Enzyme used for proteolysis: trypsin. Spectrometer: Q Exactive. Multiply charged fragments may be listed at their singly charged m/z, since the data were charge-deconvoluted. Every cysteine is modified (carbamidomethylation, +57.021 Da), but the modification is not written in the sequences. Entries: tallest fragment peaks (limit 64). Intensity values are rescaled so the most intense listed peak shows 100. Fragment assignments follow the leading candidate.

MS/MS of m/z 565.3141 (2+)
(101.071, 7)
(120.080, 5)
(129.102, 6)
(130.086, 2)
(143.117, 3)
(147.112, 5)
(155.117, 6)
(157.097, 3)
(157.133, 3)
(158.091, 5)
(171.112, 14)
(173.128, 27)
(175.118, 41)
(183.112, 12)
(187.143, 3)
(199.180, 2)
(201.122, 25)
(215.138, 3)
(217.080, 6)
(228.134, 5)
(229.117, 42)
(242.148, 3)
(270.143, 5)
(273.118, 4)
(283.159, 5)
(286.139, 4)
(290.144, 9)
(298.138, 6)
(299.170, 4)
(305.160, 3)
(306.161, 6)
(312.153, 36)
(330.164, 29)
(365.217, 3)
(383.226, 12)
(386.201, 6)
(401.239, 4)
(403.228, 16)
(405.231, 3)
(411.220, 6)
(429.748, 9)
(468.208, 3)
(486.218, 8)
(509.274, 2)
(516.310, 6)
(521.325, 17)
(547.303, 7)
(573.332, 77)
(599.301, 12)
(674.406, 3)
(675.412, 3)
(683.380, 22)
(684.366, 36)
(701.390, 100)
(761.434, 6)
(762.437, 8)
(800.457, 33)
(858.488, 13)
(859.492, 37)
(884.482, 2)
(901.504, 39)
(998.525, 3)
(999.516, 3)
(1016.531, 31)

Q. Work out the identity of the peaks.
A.
y6	701.39
y5	573.33
b2	229.12
y1	175.12
y8	901.50
b3-H2O	312.15
y6-NH3	684.37
y7	800.46
y9	1016.53
b3	330.16
a2	201.12
y6-H2O	683.38
y3	403.23
int. GI	171.11
y2	290.14
imm. Q	101.07
int. DT	217.08
b4-H2O	411.22
y4	516.31
y3-NH3	386.20
int. VQ	228.13
y1-NH3	158.09
y2-NH3	273.12
int. QGI	299.17
y9-H2O	998.53
int. GI-CO	143.12
y8-NH3	884.48

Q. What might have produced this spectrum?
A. LDTVQGILDR (0.99)

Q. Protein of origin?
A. Charged multivesicular body protein 7 (CHMP7, Q8WUX9), residues 302 to 311.

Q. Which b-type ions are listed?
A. b2 and b3.

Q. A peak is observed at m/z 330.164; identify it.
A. Identity of m/z 330.164: b3 - the first 3 residues (LDT), charge 1+.

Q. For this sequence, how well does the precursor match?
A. From the calculated m/z, 565.3142, an error of -0.2 ppm follows.